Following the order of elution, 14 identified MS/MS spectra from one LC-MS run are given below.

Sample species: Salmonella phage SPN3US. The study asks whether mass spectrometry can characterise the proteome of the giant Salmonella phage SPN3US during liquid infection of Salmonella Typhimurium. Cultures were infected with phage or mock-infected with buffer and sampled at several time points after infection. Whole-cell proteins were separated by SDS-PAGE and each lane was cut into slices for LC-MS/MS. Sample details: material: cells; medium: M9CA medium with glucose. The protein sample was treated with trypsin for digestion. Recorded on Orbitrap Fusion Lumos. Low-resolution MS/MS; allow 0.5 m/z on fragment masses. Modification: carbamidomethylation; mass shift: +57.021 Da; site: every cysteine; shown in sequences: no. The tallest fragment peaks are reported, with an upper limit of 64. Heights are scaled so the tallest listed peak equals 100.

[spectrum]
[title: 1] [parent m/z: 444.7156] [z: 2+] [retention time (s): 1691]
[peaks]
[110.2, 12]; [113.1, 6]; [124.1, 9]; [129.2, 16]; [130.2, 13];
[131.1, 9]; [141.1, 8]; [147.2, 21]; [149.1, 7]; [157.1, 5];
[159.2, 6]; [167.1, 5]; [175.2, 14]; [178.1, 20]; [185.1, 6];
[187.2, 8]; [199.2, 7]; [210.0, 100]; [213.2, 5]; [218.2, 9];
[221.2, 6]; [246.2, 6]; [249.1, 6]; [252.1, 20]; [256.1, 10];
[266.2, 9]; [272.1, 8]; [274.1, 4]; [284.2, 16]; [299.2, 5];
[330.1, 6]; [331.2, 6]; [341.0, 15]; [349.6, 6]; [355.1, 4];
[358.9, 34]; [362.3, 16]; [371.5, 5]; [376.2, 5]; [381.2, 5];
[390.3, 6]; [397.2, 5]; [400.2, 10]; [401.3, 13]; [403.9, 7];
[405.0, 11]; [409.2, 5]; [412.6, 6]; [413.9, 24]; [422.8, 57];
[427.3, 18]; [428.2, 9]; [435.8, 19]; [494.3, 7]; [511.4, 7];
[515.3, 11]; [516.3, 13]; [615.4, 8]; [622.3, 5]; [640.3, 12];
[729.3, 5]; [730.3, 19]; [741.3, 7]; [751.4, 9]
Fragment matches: Imm-H = 110.2; y(1)-H2O+ = 129.2; y(1)+ = 147.2; a(2)+ = 221.2; b(2)+ = 249.1; y(4)++ = 256.1; y(2)-H2O+ = 266.2; y(2)+ = 284.2; y(3)+ = 397.2; prec-H2O++ = 435.8; y(4)-NH3+ = 494.3; y(4)+ = 511.4; y(5)-H2O+ = 622.3; y(5)+ = 640.3; y(6)+ = 741.3
Potential peptides:
1. M[Oxidation]TENIHK (99%)
Theoretical neutral mass: 887.4171 Da

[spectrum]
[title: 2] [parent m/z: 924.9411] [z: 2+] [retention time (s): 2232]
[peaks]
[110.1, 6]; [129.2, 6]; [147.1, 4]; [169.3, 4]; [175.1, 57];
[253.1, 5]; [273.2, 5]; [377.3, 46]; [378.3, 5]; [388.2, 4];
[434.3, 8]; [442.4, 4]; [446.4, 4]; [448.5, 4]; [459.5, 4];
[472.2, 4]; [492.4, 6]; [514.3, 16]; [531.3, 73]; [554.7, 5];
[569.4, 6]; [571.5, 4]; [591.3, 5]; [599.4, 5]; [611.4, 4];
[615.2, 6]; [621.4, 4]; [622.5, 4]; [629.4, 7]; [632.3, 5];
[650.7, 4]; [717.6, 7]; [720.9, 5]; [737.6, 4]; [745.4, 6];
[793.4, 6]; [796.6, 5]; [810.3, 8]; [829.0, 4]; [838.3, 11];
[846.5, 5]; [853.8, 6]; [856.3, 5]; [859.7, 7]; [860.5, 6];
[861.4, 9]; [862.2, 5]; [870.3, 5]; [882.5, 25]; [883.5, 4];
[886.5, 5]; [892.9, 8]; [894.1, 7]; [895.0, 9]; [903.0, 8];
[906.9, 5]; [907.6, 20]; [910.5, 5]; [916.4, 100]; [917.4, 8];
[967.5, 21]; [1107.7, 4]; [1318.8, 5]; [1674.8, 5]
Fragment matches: Imm-H = 110.1; a(1)+ = 129.2; y(1)+ = 175.1; y(2)-NH3+ = 273.2; y(3)+ = 377.3; y(3)+ isotope = 378.3; a(3)+ = 388.2; y(4)+ = 492.4; b(4)-NH3+ = 514.3; b(4)+ = 531.3; b(5)-NH3+ = 615.2; y(5)+ = 629.4; b(5)+ = 632.3; b(6)+ = 745.4; b(14)++ or y(14)-H2O++ = 838.3; b(7)+ = 882.5; b(7)+ isotope = 883.5; prec-H2O++ = 916.4; y(8)+ = 967.5; b(9)+ = 1107.7; y(11)+ = 1318.8
Potential peptides:
1. RVCDTIHPQIHDSDR (99%)
Theoretical neutral mass: 1847.8697 Da

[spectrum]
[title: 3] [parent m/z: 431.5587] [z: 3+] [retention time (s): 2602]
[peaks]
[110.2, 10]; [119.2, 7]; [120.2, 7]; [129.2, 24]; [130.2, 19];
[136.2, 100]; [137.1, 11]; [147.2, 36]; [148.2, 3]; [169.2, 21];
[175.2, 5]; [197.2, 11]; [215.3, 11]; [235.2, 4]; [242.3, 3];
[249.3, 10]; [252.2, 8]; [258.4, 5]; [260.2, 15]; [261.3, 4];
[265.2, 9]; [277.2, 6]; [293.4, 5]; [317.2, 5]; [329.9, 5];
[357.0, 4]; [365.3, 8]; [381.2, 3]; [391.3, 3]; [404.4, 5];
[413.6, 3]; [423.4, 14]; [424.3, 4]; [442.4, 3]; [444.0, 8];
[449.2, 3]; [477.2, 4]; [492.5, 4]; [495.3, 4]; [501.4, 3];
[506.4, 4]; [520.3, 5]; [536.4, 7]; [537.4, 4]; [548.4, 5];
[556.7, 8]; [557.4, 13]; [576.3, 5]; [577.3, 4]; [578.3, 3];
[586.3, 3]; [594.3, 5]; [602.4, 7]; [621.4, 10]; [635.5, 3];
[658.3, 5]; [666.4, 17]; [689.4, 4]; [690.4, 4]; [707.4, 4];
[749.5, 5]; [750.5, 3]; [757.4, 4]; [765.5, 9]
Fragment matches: Imm-H = 110.2; y(1)-H2O+ = 129.2; Imm-Y = 136.2; y(1)+ = 147.2; y(2)+ = 260.2; a(2)+ = 265.2; y(3)+ = 423.4; y(3)+ isotope = 424.3; y(7)++ = 444.0; y(4)+ = 536.4; y(5)+ = 635.5; b(5)+ = 658.3; y(6)+ = 749.5; b(6)+ = 757.4
Potential peptides:
1. YENHNVIYLK (99%)
Theoretical neutral mass: 1291.6561 Da | From protein: Uncharacterized protein (SPN3US_0127, G5DEM0)

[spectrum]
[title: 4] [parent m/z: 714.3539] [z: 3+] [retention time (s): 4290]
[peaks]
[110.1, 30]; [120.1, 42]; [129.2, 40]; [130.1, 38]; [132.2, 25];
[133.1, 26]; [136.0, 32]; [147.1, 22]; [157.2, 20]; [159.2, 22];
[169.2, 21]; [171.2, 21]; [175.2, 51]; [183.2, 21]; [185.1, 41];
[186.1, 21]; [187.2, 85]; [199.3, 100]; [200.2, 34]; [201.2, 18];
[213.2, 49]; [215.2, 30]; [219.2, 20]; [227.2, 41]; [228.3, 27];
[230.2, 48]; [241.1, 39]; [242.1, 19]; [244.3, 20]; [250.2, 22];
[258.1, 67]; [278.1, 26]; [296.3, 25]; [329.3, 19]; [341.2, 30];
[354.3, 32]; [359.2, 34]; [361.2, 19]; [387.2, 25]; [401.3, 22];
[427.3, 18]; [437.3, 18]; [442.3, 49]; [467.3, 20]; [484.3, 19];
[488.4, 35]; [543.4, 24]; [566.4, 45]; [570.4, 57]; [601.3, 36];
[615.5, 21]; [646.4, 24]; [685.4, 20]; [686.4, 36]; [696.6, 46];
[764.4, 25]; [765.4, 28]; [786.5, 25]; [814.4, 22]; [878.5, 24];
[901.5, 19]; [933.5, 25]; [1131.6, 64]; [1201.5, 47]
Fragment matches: Imm-F = 120.1; Imm-Y = 136.0; y(1)-H2O+ = 157.2; Imm-W = 159.2; y(1)+ = 175.2; a(2)+ = 230.2; b(2)+ = 258.1; b(3)-H2O+ = 341.2; b(3)+ = 359.2; y(4)+ = 442.3; y(8)++ = 467.3; y(10)++ = 566.4; y(5)+ = 570.4; y(11)++ = 646.4; y(6)+ = 685.4; y(7)+ = 786.5; y(8)+ = 933.5; y(10)+ = 1131.6
Potential peptides:
1. AWTLNYTCPTFTDKPGIR (99%)
Theoretical neutral mass: 2140.0412 Da

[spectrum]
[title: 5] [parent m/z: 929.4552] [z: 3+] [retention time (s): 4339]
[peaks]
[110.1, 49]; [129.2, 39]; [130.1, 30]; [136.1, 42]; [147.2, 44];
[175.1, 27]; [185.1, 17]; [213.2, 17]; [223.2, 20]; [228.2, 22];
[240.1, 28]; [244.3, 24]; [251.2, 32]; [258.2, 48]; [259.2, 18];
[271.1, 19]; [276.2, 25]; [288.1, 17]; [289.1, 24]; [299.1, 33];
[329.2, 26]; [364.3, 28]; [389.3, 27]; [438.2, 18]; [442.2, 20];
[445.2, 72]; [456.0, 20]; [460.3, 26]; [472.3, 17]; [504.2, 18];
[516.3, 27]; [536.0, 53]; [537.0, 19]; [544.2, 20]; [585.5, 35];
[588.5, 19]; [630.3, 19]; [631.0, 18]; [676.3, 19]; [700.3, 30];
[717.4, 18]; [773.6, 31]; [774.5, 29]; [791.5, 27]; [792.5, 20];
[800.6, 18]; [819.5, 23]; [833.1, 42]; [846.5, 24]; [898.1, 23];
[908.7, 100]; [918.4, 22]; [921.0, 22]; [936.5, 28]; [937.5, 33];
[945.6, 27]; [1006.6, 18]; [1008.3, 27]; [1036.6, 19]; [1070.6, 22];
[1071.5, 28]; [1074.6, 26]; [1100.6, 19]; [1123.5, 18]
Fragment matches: Imm-H = 110.1; y(1)-H2O+ = 129.2; Imm-Y = 136.1; y(1)+ = 147.2; y(2)-H2O+ = 258.2; y(2)+ = 276.2; y(3)+ = 389.3; y(4)+ = 460.3; b(4)+ = 472.3; b(9)++ = 536.0; b(10)++ or b(5)+ = 585.5; y(5)+ = 588.5; y(10)++ = 630.3; b(6)+ or b(13)++ = 700.3; y(7)+ = 773.6; b(15)++ = 833.1; y(8)+ = 936.5; b(9)+ = 1070.6
Potential peptides:
1. M[Oxidation]RPALDIEQVATGEHWYGQQALEK (99%)
Theoretical neutral mass: 2785.3494 Da

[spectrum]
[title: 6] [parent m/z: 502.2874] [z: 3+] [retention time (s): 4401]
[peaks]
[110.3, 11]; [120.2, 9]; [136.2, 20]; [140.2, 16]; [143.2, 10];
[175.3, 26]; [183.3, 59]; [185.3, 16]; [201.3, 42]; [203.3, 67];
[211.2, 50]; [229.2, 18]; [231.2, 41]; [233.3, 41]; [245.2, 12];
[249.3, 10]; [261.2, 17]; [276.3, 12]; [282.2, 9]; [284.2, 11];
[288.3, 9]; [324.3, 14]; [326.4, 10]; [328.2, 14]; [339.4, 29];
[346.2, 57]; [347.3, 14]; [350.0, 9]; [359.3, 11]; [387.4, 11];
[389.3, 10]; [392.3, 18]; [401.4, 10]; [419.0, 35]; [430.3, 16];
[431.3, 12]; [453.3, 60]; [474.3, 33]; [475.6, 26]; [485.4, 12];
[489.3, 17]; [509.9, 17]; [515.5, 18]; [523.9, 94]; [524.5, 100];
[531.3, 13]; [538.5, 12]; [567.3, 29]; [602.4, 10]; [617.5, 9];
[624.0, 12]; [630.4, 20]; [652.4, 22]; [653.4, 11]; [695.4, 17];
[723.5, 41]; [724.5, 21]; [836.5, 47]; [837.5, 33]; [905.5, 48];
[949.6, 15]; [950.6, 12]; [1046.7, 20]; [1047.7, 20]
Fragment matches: Imm-H = 110.3; y(1)+ = 175.3; y(3)++ = 201.3; a(2)+ = 203.3; b(2)+ = 231.2; y(2)+ = 288.3; b(6)-H2O++ = 326.4; b(3)-H2O+ = 328.2; b(3)+ = 346.2; y(9)+++ = 350.0; y(3)+ = 401.4; y(7)++ = 419.0; y(8)++ or b(9)-H2O++ = 475.6; y(9)++ = 523.9; y(4)+ = 538.5; y(5)+ = 652.4; y(5)+ isotope = 653.4; y(6)+ = 723.5; y(6)+ isotope = 724.5; y(7)+ = 836.5; y(8)+ or b(9)-H2O+ = 949.6; y(9)+ = 1046.7
Potential peptides:
1. TEDIPLLANHLLR (99%)
Theoretical neutral mass: 1503.8409 Da

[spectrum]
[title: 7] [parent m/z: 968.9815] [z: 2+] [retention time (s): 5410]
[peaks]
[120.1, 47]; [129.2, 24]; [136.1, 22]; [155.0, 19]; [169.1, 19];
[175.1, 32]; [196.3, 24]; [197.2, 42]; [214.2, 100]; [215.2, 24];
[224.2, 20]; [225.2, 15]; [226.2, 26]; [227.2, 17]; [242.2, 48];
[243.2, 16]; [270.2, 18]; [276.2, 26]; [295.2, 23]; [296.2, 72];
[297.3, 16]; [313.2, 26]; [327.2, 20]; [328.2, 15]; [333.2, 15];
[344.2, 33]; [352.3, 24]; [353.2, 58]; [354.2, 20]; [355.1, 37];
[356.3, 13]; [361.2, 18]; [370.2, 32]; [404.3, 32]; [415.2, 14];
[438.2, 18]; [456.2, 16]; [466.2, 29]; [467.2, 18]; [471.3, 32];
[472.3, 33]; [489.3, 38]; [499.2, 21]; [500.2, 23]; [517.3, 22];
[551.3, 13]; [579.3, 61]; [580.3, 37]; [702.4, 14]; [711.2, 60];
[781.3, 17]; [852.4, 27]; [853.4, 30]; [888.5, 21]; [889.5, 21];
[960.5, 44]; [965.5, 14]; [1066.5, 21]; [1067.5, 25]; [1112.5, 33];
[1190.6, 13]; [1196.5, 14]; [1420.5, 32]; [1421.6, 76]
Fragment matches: Imm-F = 120.1; y(1)+ = 175.1; a(2)+ = 214.2; b(2)-H2O+ = 224.2; b(2)+ = 242.2; b(3)-H2O+ = 295.2; b(3)-NH3+ = 296.2; b(3)+ = 313.2; b(4)-H2O+ = 352.3; b(4)-NH3+ = 353.2; b(4)-NH3+ isotope = 354.2; y(2)+ = 361.2; b(4)+ = 370.2; b(5)-H2O+ = 499.2; b(5)-NH3+ = 500.2; b(5)+ = 517.3; y(4)+ = 579.3; y(13)++ = 711.2; y(6)+ = 781.3; y(7)+ = 852.4; b(9)-H2O+ = 853.4; y(8)+ = 965.5; y(9)+ = 1066.5; b(11)-H2O+ = 1067.5; y(13)+ = 1420.5
Potential peptides:
1. QIAGFPGAETIASDAFWR (99%)
Theoretical neutral mass: 1935.9479 Da

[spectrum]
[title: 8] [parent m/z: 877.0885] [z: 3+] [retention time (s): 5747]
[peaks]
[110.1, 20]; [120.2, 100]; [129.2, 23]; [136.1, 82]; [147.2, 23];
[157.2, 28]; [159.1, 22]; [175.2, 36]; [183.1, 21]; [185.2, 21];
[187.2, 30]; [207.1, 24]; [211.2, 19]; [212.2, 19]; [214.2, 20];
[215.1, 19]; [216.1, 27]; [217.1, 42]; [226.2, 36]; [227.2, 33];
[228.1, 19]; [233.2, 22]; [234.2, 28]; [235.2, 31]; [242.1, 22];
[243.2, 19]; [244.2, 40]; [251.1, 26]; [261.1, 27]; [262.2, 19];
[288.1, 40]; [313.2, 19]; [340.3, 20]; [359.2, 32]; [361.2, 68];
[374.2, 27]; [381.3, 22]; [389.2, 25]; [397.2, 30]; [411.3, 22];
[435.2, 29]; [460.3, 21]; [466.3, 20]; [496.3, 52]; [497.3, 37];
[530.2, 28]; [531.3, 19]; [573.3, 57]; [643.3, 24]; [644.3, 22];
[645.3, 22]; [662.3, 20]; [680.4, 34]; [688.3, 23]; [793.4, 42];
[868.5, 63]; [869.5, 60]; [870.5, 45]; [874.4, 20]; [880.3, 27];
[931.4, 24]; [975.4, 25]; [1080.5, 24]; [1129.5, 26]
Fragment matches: Imm-H = 110.1; Imm-F = 120.2; y(1)-H2O+ = 157.2; Imm-W = 159.1; y(1)+ = 175.2; b(2)+ = 216.1; y(2)+ = 361.2; b(7)++ = 397.2; y(4)+ = 573.3; b(6)-H2O+ = 662.3; b(6)+ = 680.4; y(5)+ = 688.3; b(7)+ = 793.4; y(6)+ = 874.4; y(7)+ = 975.4
Potential peptides:
1. NTITHIIPDGLNFM[Oxidation]ATWDPDWR (98%)
Theoretical neutral mass: 2628.2431 Da | From protein: Putative radical SAM superfamily protein 1 (SPN3US_0163, G5DEQ6)

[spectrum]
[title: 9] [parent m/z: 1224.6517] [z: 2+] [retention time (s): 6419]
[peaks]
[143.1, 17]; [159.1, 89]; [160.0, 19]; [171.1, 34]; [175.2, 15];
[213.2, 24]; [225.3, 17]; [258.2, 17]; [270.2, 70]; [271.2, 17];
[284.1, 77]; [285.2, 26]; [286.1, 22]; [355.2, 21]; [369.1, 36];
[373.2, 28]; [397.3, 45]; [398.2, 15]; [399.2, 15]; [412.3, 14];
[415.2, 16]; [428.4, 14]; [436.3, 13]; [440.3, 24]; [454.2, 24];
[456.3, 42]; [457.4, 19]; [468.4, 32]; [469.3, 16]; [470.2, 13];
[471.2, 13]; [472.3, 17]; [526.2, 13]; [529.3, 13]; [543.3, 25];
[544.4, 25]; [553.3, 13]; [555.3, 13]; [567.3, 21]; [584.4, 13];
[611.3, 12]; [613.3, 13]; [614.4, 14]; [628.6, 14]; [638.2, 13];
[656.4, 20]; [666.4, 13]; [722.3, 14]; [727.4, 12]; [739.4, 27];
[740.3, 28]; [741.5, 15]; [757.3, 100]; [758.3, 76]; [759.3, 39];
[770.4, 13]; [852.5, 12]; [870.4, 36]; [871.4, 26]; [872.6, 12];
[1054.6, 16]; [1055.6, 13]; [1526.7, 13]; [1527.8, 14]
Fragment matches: a(2)+ = 143.1; Imm-W = 159.1; b(2)+ = 171.1; b(3)+ = 270.2; y(2)+ = 284.1; y(3)-H2O+ = 397.3; y(3)-H2O+ isotope = 398.2; y(3)+ = 415.2; b(4)+ = 456.3; y(4)+ = 529.3; b(5)+ = 553.3; b(7)+ = 739.4; y(6)-NH3+ = 740.3; y(6)-NH3+ isotope = 741.5; y(6)+ = 757.3; b(8)+ = 852.5; y(7)+ = 870.4; y(9)+ = 1054.6; y(9)+ isotope = 1055.6
Potential peptides:
1. GIVWPDAIAPFQVAILPMNMHK (99%)
Theoretical neutral mass: 2447.2858 Da

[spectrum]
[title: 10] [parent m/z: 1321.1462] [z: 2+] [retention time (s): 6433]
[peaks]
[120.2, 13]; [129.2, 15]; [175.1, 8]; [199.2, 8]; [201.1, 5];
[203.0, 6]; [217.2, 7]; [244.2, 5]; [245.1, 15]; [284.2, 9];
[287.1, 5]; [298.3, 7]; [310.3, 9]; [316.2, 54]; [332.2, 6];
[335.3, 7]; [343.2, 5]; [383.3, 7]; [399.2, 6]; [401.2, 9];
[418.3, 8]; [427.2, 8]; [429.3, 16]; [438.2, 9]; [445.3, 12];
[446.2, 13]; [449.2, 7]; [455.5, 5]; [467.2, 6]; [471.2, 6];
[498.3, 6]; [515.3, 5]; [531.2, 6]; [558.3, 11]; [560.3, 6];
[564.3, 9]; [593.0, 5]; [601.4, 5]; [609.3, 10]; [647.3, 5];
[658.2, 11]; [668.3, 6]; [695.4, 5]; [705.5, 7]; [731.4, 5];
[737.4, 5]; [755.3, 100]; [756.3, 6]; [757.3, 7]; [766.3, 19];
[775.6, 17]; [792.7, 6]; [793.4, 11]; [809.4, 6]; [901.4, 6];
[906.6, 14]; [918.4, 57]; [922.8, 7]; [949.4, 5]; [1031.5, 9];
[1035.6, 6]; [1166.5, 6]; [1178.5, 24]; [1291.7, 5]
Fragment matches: Imm-F = 120.2; y(1)-H2O+ = 129.2; a(2)+ = 175.1; b(2)+ = 203.0; b(3)-H2O+ = 298.3; y(2)+ = 310.3; b(3)+ = 316.2; a(4)+ = 401.2; b(4)+ = 429.3; y(3)+ = 438.2; b(5)+ = 558.3; y(4)+ = 601.4; y(5)+ = 658.2; y(6)-H2O+ = 737.4; y(6)+ = 755.3; y(6)+ isotope = 756.3; y(7)-NH3+ = 901.4; y(7)+ = 918.4; b(8)+ = 949.4; y(8)+ = 1031.5; y(9)+ = 1178.5; y(10)+ = 1291.7
Potential peptides:
1. SDLIEPFFGDTQIFIYPGYQYK (99%)
Theoretical neutral mass: 2640.2788 Da

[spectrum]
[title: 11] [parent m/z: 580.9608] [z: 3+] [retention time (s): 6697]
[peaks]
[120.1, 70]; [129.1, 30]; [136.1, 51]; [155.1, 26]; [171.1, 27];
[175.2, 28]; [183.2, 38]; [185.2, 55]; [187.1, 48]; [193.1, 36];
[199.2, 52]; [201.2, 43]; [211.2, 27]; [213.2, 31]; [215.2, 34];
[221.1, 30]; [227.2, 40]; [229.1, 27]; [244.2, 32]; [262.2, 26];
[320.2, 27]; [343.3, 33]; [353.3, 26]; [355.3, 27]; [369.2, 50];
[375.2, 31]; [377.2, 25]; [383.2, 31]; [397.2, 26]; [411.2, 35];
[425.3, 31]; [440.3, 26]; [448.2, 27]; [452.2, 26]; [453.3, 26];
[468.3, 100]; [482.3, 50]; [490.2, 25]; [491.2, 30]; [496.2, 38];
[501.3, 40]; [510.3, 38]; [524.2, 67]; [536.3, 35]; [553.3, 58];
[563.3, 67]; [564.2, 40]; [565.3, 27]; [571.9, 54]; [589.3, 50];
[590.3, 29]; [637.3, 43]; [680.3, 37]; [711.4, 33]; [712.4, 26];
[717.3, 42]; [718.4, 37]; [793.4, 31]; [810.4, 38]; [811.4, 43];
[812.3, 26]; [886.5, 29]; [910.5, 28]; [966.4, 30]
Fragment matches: Imm-F = 120.1; y(1)-H2O+ = 129.1; Imm-Y = 136.1; a(2)+ = 193.1; b(2)+ = 221.1; y(2)+ = 262.2; b(3)+ = 320.2; y(3)+ = 377.2; b(9)++ = 496.2; y(4)+ = 524.2; b(10)++ = 553.3; y(5)+ = 637.3; y(12)++ = 711.4; y(8)+ = 966.4
Potential peptides:
1. GYVLNDITDLLFDDK (99%)
Theoretical neutral mass: 1739.8618 Da | From protein: ribonuclease H (SPN3US_0207, G5DEV0)

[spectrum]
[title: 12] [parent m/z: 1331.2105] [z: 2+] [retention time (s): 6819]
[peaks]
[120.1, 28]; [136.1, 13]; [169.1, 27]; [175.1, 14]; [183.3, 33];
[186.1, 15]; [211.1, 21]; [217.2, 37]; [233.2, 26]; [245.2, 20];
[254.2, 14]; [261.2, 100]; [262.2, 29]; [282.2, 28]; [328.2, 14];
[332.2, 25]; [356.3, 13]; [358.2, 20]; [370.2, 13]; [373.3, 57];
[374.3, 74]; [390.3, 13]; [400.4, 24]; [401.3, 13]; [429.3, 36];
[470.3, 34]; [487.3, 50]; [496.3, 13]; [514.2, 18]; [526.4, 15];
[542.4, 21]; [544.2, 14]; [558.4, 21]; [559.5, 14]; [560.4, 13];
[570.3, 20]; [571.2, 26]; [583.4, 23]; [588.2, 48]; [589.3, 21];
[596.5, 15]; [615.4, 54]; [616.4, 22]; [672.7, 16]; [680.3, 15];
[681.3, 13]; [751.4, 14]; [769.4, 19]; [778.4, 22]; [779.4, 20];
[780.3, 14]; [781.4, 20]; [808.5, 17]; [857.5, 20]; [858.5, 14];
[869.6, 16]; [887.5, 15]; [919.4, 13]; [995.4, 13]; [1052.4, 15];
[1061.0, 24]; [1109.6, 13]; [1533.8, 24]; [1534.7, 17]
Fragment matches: Imm-Y = 136.1; y(2)-H2O+ = 186.1; a(2)+ = 233.2; y(3)+ or b(2)+ = 261.2; b(3)+ = 332.2; y(4)-H2O+ = 356.3; y(4)+ = 374.3; b(4)+ = 429.3; y(5)-NH3+ = 470.3; y(5)+ = 487.3; b(5)+ = 542.4; y(6)+ = 558.4; y(7)+ = 615.4; y(7)+ isotope = 616.4; y(8)+ = 778.4
Potential peptides:
1. FIAPLPFQNTPVVEAMQYGALLGGK (90%)
Theoretical neutral mass: 2660.4036 Da

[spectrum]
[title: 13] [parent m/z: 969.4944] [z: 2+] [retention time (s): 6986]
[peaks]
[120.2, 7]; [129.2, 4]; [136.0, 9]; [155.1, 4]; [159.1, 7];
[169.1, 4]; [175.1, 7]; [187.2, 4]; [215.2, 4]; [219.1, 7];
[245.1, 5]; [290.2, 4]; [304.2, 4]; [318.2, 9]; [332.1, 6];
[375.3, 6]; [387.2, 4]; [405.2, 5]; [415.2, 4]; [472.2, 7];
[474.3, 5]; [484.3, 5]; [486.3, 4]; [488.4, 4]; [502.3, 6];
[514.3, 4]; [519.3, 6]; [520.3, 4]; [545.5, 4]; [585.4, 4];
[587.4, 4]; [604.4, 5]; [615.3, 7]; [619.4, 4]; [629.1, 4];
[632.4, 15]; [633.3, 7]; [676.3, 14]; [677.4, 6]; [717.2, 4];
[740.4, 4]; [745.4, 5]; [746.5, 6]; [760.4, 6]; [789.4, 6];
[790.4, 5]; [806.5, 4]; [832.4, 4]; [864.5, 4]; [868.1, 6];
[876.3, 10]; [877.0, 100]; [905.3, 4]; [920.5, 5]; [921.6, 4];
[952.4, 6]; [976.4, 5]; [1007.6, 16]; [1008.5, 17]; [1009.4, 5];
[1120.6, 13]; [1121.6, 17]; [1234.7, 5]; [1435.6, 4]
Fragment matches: Imm-Y = 136.0; a(2)+ = 159.1; b(2)-H2O+ = 169.1; y(1)+ = 175.1; b(2)+ = 187.2; y(2)+ = 304.2; y(3)+ = 375.3; b(5)-H2O+ = 486.3; y(4)+ = 488.4; y(5)+ = 619.4; y(6)+ = 676.3; y(7)+ = 789.4; y(16)++ = 876.3; y(8)+ = 920.5; y(9)+ = 1007.6; y(10)+ = 1120.6; a(11)+ = 1121.6; a(12)+ = 1234.7
Potential peptides:
1. SVPGYSNIISMIGMLAER (99%)
Theoretical neutral mass: 1936.9751 Da

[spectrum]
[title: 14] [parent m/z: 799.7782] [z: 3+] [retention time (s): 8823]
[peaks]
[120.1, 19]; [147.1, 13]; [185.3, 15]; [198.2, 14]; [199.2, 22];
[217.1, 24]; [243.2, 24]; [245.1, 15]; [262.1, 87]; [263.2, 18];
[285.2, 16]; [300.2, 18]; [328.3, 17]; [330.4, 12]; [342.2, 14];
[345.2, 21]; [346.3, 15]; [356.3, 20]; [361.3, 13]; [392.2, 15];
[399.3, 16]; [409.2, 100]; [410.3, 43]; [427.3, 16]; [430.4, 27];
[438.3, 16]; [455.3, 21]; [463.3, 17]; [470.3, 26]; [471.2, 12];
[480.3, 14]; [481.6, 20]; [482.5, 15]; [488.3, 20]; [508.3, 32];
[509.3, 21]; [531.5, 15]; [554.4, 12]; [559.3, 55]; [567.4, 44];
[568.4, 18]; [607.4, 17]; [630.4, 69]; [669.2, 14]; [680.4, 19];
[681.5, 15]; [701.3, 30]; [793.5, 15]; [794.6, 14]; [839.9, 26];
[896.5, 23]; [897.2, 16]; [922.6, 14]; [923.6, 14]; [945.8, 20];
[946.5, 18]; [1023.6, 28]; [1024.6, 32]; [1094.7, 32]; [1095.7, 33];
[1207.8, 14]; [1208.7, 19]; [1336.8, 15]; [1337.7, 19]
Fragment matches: Imm-F = 120.1; y(1)+ = 147.1; y(2)-NH3+ = 243.2; b(2)-NH3+ = 245.1; b(2)+ = 262.1; y(3)-NH3+ = 356.3; b(3)-NH3+ = 392.2; b(3)+ = 409.2; y(4)+ = 430.4; a(4)+ = 480.3; b(4)+ = 508.3; b(10)++ = 531.5; y(5)+ = 567.4; y(5)+ isotope = 568.4; b(5)+ = 607.4; y(12)++ = 669.2; y(6)+ = 680.4; y(7)+ = 793.5; y(16)++ = 839.9; y(17)++ = 896.5; y(8)+ = 922.6; y(18)++ = 945.8; y(9)+ = 1023.6; y(10)+ = 1094.7; y(11)+ = 1207.8; y(12)+ = 1336.8
Potential peptides:
1. M[Oxidation]NFVVLGNAVELATEIIHGLLK (99%)
Theoretical neutral mass: 2396.3138 Da | From protein: Uncharacterized protein (SPN3US_0242, G5DEY5)